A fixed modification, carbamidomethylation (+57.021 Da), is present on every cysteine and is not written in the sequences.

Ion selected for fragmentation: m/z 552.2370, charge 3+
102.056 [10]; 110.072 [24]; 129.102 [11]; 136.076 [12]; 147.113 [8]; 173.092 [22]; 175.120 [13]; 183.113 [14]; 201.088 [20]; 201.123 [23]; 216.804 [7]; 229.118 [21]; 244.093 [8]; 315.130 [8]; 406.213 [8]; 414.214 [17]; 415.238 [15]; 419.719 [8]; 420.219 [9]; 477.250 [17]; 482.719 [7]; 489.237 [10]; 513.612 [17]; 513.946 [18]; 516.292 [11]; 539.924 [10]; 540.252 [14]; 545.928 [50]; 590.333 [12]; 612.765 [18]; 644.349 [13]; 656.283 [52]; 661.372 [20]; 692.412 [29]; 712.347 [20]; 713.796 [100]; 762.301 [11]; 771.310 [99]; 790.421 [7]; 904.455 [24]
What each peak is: 713.796 (y_11++); 771.310 (y_12++); 656.283 (y_10++); 201.123 (a_2+); 229.118 (b_2+); 612.765 (y_9++); 175.120 (y_1+); 136.076 (immonium Y); 762.301 (y_12-H2O++); 489.237 (y_7++); 102.056 (immonium E)
Candidate: LDDSSCPRPECYR
Conf.: near certain, 99%
Error: +1.0 ppm; Bond coverage: 6 of 12; Taxon: Mus musculus; Observed mass: 1653.689 Da; Residues the ladder does not order: S5-C6, P7-Y12
Probably co-isolated: AENEALAMQK, 2+, precursor 552.77. Ions: 147.113 (y_1+); 201.088 (b_2+); 315.130 (b_3+); 406.213 (y_3+); 477.250 (y_4+); 590.333 (y_5+); 661.372 (y_6+); 904.455 (y_8+)

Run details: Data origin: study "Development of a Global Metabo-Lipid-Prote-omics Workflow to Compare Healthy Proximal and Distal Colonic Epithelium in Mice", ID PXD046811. Taxonomy: Mus musculus. Sample details: genotype: wild type; health: healthy. The peptides come from proteins digested with trypsin. The measurements used Q Exactive HF-X as the mass spectrometer and HCD for fragmentation.